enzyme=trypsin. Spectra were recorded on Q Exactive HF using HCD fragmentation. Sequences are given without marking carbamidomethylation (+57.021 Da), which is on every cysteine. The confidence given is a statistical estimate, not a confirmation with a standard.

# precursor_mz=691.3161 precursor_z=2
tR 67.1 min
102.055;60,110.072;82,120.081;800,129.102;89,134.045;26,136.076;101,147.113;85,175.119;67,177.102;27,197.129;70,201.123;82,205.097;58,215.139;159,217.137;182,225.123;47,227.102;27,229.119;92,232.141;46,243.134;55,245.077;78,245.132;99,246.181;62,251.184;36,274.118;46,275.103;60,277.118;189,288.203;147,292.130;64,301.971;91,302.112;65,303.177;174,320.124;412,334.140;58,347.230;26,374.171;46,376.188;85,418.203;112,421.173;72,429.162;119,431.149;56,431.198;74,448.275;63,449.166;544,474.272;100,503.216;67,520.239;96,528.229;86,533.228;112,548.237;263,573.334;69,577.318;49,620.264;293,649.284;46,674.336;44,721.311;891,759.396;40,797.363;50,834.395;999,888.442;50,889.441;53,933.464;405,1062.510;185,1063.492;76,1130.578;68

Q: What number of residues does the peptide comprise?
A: Number of residues: 13.

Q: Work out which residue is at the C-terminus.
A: R, that is, arginine.

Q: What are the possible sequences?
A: N(+0.98)GFEVITSDDAGR 98%

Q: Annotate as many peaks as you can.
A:
102.055 E immonium
120.081 F immonium
175.119 y1
177.102 GF-28 internal
197.129 IT-18 internal
201.123 EV-28 internal
205.097 GF internal
215.139 IT internal
229.119 EV internal
232.141 y2
277.118 FE internal
292.130 a3
302.112 b3-18
303.177 y3
320.124 b3
334.140 GFE internal
376.188 FEV internal
418.203 y4
421.173 a4
449.166 b4
520.239 a5
533.228 y5
548.237 b5
620.264 y6
721.311 y7
834.395 y8
933.464 y9
1062.510 y10